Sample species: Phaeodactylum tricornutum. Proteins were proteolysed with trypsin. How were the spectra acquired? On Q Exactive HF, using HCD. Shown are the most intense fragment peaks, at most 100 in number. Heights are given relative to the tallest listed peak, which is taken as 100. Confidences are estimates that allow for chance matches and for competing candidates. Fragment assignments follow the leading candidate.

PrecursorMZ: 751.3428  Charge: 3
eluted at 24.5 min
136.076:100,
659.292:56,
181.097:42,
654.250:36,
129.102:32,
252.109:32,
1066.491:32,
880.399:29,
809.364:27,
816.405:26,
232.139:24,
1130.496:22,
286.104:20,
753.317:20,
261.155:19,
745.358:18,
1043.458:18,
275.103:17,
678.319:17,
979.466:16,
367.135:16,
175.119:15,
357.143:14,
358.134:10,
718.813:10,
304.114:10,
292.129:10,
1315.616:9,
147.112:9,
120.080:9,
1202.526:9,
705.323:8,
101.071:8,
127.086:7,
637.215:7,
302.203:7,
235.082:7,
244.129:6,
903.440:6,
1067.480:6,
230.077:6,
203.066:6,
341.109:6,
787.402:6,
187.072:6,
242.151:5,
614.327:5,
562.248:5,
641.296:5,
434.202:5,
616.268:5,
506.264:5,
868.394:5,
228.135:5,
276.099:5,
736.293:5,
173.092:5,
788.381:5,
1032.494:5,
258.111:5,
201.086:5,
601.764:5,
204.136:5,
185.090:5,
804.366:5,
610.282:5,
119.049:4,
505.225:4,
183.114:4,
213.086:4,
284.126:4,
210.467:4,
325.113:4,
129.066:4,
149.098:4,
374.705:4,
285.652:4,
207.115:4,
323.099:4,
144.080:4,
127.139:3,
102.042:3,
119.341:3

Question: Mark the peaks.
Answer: 147.112 y1, 204.136 y2, 261.155 y3, 505.225 y5, 562.248 y6, 659.292 y7, 787.402 y8, 1202.526 y12, 601.764 y12^2+, 1315.616 y13, 292.129 b2, 129.102 y1-H2O, 244.129 y3-NH3, 641.296 y7-H2O, 275.103 b2-NH3, 1032.494 b9-H2O, 230.077 internal-DGG, 284.126 internal-PGE, 101.071 immonium Q, 136.076 immonium Y

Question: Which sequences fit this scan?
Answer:
#1 YQGEM(ox)QALLNGEDKPGEDGGK: high, 99%

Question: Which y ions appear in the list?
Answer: y1, y2, y3, y5, y6, y7, y8, y12 and y13.

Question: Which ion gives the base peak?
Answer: m/z 136.076 represents immonium Y, namely the immonium ion of tyrosine.